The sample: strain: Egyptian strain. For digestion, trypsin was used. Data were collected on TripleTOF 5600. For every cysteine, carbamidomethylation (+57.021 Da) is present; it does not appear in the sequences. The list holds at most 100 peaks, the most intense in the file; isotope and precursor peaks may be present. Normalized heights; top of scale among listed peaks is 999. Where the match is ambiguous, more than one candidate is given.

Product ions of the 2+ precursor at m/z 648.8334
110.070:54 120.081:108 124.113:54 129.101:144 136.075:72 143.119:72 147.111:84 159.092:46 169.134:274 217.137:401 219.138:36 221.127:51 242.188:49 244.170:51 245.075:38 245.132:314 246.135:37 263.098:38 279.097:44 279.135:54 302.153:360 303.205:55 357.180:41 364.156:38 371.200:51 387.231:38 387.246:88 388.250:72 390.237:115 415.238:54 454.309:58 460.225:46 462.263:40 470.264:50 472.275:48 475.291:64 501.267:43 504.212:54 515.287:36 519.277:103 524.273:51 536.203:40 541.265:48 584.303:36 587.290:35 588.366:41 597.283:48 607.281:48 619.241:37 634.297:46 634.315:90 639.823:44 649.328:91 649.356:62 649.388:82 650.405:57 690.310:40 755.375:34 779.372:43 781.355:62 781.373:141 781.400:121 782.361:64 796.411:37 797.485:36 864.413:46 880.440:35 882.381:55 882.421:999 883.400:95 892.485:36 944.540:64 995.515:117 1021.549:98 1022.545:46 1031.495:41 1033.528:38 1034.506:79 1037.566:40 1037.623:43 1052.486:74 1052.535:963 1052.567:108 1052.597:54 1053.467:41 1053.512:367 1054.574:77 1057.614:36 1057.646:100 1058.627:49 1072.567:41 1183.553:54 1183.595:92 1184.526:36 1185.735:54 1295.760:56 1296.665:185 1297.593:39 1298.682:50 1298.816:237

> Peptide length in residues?
12 residues.

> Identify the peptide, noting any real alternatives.
LMGITFDESGVK [confident]

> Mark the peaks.
147.11 → y1
303.21 → y3
390.24 → y4
519.28 → y5
634.30 → y6
781.37 → y7
882.42 → y8
995.52 → y9
1052.54 → y10
1183.55 → y11
245.13 → b2
302.15 → b3
415.24 → b4
129.10 → y1-H2O
501.27 → y5-H2O
864.41 → y8-H2O
1034.51 → y10-H2O
217.14 → a2
387.25 → a4
639.82 → parent-H2O++
245.08 → internal DE
120.08 → immonium F
246.14 → b2 13C